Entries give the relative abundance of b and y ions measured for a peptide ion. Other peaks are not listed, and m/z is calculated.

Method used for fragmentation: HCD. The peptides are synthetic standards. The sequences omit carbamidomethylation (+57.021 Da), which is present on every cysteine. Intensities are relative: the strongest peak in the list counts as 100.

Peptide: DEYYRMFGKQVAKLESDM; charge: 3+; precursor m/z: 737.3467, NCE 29
150.058 ... 100 "y1"
245.077 ... 70 "b2"
265.085 ... 42 "y2"
352.117 ... 21 "y3"
408.140 ... 20 "b3"
481.160 ... 7 "y4"
510.755 ... 10 "y9++"
574.803 ... 13 "y10++"
594.244 ... 10 "y5"
595.769 ... 13 "b9++"
603.313 ... 10 "y11++"
659.798 ... 96 "b10++"
676.848 ... 4 "y12++"
709.332 ... 39 "b11++"
722.339 ... 32 "y6"
727.305 ... 15 "b5"
742.368 ... 3 "y13++"
744.851 ... 18 "b12++"
793.376 ... 79 "y7"
808.898 ... 27 "b13++"
820.418 ... 8 "y14++"
858.345 ... 15 "b6"
865.440 ... 30 "b14++"
892.444 ... 69 "y8"
901.950 ... 24 "y15++"
929.961 ... 41 "b15++"
973.477 ... 24 "b16++"
983.482 ... 39 "y16++"
1005.413 ... 32 "b7"
1020.503 ... 28 "y9"
1030.991 ... 56 "b17++"
1062.435 ... 30 "b8"
1190.530 ... 48 "b9"
1205.620 ... 3 "y11"

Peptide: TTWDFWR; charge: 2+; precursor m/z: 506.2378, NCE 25
203.103 ... 33 "b2"
361.198 ... 4 "y2"
405.190 ... 12 "y5++"
455.714 ... 7 "y6++"
504.209 ... 1 "b4"
508.267 ... 14 "y3"
623.294 ... 31 "y4"
809.373 ... 100 "y5"
910.421 ... 5 "y6"

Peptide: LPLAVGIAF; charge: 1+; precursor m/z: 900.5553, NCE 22
211.144 ... 2 "b2"
324.228 ... 2 "b3"
395.265 ... 14 "b4"
494.334 ... 47 "b5"
506.297 ... 11 "y5"
551.355 ... 38 "b6"
577.334 ... 9 "y6"
664.439 ... 100 "b7"
690.419 ... 2 "y7"
735.476 ... 71 "b8"
787.471 ... 4 "y8"

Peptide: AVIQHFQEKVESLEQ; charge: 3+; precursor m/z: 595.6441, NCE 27
147.076 ... 100 "y1"
171.113 ... 12 "b2"
276.119 ... 5 "y2"
284.197 ... 3 "b3"
476.235 ... 1 "y4"
541.293 ... 1 "b9++"
549.314 ... 4 "b5"
590.827 ... 5 "b10++"
655.349 ... 6 "b11++"
687.338 ... 4 "y11++"
696.383 ... 4 "b6"
698.865 ... 9 "b12++"
755.407 ... 11 "b13++"
807.910 ... 10 "y13++"
819.928 ... 16 "b14++"
824.441 ... 6 "b7"
953.484 ... 10 "b8"
961.484 ... 2 "y8"
1081.579 ... 3 "b9"
1180.647 ... 2 "b10"

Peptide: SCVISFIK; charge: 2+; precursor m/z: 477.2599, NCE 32
147.113 ... 24 "y1"
248.070 ... 80 "b2"
260.197 ... 26 "y2"
304.194 ... 1 "y5++"
347.138 ... 12 "b3"
407.265 ... 14 "y3"
433.744 ... 8 "y7++"
494.297 ... 46 "y4"
607.381 ... 74 "y5"
706.450 ... 100 "y6"
866.480 ... 5 "y7"

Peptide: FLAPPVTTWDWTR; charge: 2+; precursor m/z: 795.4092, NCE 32
175.119 ... 2 "y1"
261.160 ... 15 "b2"
332.197 ... 3 "b3"
462.246 ... 9 "y3"
577.273 ... 2 "y4"
581.288 ... 13 "y9++"
629.814 ... 100 "y10++"
763.352 ... 4 "y5"
864.400 ... 6 "y6"
965.448 ... 18 "y7"
1064.516 ... 6 "y8"
1161.569 ... 30 "y9"
1258.621 ... 20 "y10"
1329.659 ... 7 "y11"

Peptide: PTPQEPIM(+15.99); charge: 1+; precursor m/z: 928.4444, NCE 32
166.053 ... 22 "y1"
199.108 ... 5 "b2"
279.137 ... 18 "y2"
376.190 ... 100 "y3"
424.219 ... 7 "b4"
505.233 ... 14 "y4"
553.262 ... 28 "b5"
650.314 ... 3 "b6"
730.344 ... 46 "y6"
763.398 ... 4 "b7"
831.392 ... 5 "y7"

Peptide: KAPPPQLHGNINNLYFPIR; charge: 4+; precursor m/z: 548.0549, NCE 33
175.119 ... 14 "y1"
193.132 ... 6 "y3++"
200.139 ... 8 "b2"
266.666 ... 4 "y4++"
288.203 ... 3 "y2"
297.192 ... 3 "b3"
385.256 ... 46 "y3"
394.245 ... 2 "b4"
461.249 ... 2 "b13+++"
463.764 ... 8 "b9++"
520.785 ... 23 "b10++"
532.324 ... 66 "y4"
577.327 ... 15 "b11++"
634.349 ... 22 "b12++"
691.370 ... 32 "b13++"
695.388 ... 100 "y5"
732.440 ... 1 "b7"
747.912 ... 5 "b14++"
808.472 ... 6 "y6"
869.499 ... 2 "b8"
922.515 ... 3 "y7"
926.521 ... 1 "b9"

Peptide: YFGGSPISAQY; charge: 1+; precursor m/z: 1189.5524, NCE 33
182.081 ... 2 "y1"
310.140 ... 26 "y2"
311.139 ... 17 "b2"
368.160 ... 7 "b3"
381.177 ... 5 "y3"
425.182 ... 6 "b4"
468.209 ... 13 "y4"
512.214 ... 23 "b5"
609.267 ... 15 "b6"
678.346 ... 100 "y6"
722.351 ... 22 "b7"
765.378 ... 6 "y7"
809.383 ... 7 "b8"
879.421 ... 3 "y9"
880.420 ... 12 "b9"
1008.479 ... 6 "b10"

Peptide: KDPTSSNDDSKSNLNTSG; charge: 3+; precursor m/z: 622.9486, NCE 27
163.071 ... 100 "y2"
244.129 ... 32 "b2"
264.119 ... 32 "y3"
341.182 ... 1 "b3"
365.672 ... 3 "b7++"
378.162 ... 8 "y4"
423.185 ... 12 "b8++"
442.230 ... 14 "b4"
480.699 ... 8 "b9++"
524.215 ... 4 "b10++"
529.262 ... 13 "b5"
569.255 ... 55 "y11++"
588.262 ... 4 "b11++"
616.294 ... 10 "b6"
631.778 ... 4 "b12++"
688.800 ... 27 "b13++"
713.308 ... 3 "y14++"
730.337 ... 8 "b7"
745.342 ... 56 "b14++"
802.363 ... 60 "b15++"
812.358 ... 1 "y16++"
820.416 ... 3 "y8"
845.364 ... 10 "b8"
852.887 ... 44 "b16++"
907.448 ... 3 "y9"
960.391 ... 8 "b9"
1047.422 ... 5 "b10"

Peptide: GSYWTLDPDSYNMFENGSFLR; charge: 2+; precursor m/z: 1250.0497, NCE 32
175.119 ... 7 "y1"
288.203 ... 3 "y2"
308.124 ... 8 "b3"
435.271 ... 3 "y3"
494.203 ... 10 "b4"
522.303 ... 3 "y4"
579.325 ... 8 "y5"
595.251 ... 11 "b5"
693.368 ... 17 "y6"
708.335 ... 4 "b6"
822.410 ... 14 "y7"
838.872 ... 6 "y14++"
969.479 ... 16 "y8"
1100.519 ... 9 "y9"
1214.562 ... 18 "y10"
1377.626 ... 10 "y11"
1464.658 ... 19 "y12"
1579.685 ... 6 "y13"
1676.737 ... 100 "y14"
1791.764 ... 24 "y15"
1904.848 ... 7 "y16"